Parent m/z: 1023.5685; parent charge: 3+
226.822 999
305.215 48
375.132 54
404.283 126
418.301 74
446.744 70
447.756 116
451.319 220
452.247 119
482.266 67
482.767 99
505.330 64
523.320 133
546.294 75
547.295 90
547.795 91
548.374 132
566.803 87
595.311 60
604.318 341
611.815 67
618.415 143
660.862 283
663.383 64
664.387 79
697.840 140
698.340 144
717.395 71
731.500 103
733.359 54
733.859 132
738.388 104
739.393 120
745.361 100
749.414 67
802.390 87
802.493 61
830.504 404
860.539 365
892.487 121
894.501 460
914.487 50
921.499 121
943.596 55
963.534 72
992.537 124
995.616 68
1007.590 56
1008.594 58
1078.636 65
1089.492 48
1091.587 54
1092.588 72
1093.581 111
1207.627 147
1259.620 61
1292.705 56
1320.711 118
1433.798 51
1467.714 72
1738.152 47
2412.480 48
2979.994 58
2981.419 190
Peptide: [TMTpro]-AFPETAATGGIIESELVAIPAM[Oxidation]QK[TMTpro]
Confidence in the match: 99%
Formula: C125[13C]14H228N28[15N]4O42S
Precursor mass error: +2.5 ppm
Share of listed intensity explained: 28%
Backbone bonds with an ion: 11 of 23
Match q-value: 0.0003
Neutral mass: 3067.684 Da
Order not fixed by the main ion series: A1-F2, P3-E4, T5-A6, E13-A18, P20-Q23
Labelled peaks: {"894.501": "y5", "830.504": "y5-CH4SO", "451.319": "y1", "1207.627": "b10", "523.320": "b2", "992.537": "b7", "921.499": "b6", "1320.711": "b11", "447.756": "y5^2", "1093.581": "b8", "749.414": "b4", "1008.594": "y6+i", "1007.590": "y6", "1433.798": "b12", "305.215": "tag ion"}

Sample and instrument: Enzymatic digestion was performed using trypsin. Tandem mass spectra were obtained on Orbitrap Fusion Lumos.